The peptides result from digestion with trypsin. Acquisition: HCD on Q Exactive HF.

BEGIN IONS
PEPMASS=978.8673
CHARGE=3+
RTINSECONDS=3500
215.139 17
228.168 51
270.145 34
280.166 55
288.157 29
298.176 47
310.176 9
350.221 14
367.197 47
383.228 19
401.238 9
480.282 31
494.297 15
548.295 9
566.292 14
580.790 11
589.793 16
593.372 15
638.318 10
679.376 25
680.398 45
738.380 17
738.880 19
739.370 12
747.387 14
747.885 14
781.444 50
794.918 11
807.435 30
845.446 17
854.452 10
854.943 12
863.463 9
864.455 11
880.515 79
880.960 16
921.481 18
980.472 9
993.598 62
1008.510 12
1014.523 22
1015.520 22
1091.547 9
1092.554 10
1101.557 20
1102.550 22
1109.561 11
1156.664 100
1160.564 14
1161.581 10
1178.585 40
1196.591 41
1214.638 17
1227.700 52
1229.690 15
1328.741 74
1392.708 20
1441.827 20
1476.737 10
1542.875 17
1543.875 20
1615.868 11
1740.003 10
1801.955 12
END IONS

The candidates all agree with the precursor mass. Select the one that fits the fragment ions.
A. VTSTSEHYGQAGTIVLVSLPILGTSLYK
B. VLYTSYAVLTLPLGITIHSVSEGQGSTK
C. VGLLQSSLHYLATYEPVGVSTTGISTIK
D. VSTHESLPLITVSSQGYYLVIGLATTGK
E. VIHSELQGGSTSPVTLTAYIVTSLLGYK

It is E, VIHSELQGGSTSPVTLTAYIVTSLLGYK. Matches among the b and y ions: 3 for A, 1 for B, 0 for C, 1 for D and 25 for E.

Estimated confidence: 0.99
Identified fragments: 215.139 is int(TL), 270.145 is int(VTS-H2O), 280.166 is int(PVT-H2O), 288.157 is int(VTS), 298.176 is int(PVT), 310.176 is y2, 350.221 is b3, 367.197 is y3, 401.238 is int(IVTS), 480.282 is y4, 566.292 is b5, 589.793 is b12-H2O^2, 593.372 is y5, 638.318 is b13-H2O^2, 679.376 is b6, 680.398 is y6, 738.380 is b15-H2O^2, 738.880 is b15-NH3^2, 747.387 is b15^2, 747.885 is b15^2 isotope, 781.444 is y7, 794.918 is b16-H2O^2, 807.435 is b7, 845.446 is b17-H2O^2, 854.452 is b17^2, 864.455 is b8, 880.515 is y8, 880.960 is b18-H2O^2, 921.481 is b9, 993.598 is y9, 1008.510 is b10, 1091.547 is b11-H2O, 1092.554 is b11-H2O isotope, 1109.561 is b11, 1156.664 is y10, 1178.585 is b12-H2O, 1196.591 is b12, 1227.700 is y11, 1328.741 is y12, 1392.708 is b14, 1441.827 is y13, 1476.737 is b15-NH3, 1542.875 is y14, 1543.875 is y14 isotope